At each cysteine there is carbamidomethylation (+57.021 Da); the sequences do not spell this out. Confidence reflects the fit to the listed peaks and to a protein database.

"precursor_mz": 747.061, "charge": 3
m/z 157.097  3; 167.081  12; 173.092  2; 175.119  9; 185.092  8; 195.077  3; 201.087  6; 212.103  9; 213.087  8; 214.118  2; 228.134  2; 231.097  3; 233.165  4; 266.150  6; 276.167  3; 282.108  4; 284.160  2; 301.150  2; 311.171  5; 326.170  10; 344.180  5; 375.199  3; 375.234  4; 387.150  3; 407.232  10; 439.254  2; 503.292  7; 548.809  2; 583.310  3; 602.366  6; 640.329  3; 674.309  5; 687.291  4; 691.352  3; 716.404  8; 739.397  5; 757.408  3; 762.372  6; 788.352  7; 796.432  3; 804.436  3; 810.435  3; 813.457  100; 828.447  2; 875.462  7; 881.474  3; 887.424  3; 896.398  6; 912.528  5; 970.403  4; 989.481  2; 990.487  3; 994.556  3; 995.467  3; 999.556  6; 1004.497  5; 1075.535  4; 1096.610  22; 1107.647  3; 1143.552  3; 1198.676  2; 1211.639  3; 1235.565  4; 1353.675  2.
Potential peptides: {"ETLLGSGVAEADPSVPNVQVTR": 0.99}
Mods: none | Elemental formula: C95H159N27O35 | Bonds covered: 15 of 21 | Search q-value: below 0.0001 | From protein: Rho GDP-dissociation inhibitor 1 (A0A8P4G2K6) | Location: 95-116 | Measured neutral mass: 2238.161 Da | Order not shown by the fragments: E1-T2, L4-V8, E10-A11
Peak identities: 813.46: y7, 1096.61: y10, 167.08: PS-H2O internal, 407.23: y7++, 326.17: b3-H2O, 175.12: y1, 212.10: PN internal, 213.09: b2-H2O, 185.09: PS internal, 716.40: y6, 503.29: y4, 602.37: y5, 266.15: PSV-H2O internal, 201.09: AE internal, 999.56: y9, 912.53: y8, 344.18: b3, 739.40: b8-H2O, 311.17: VPN internal, 375.23: y3, 1143.55: b12, 796.43: y7-NH3, 157.10: GV internal, 640.33: b7-H2O, 757.41: b8, 387.15: AEAD internal, 810.44: b9-H2O, 583.31: b6-H2O, 1211.64: y11, 231.10: b2, 276.17: y2, 284.16: PSV internal, 439.25: b4-H2O, 828.45: b9, 214.12: NV internal, 548.81: y10++, 173.09: AE-CO internal, 301.15: GSGV internal, 228.13: VQ internal
Apparently also in the isolation window: GHPLGATGLAQCAELCWQLR (3+), giving 691.35: b8, 762.37: y5, 804.44: b9, 1004.50: y7, 1075.54: y8, 1235.57: y9

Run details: Species: Dicentrarchus labrax. Sample conditions: material: liver; time: 85 days of feeding. enzyme=trypsin. Spectra from Q Exactive.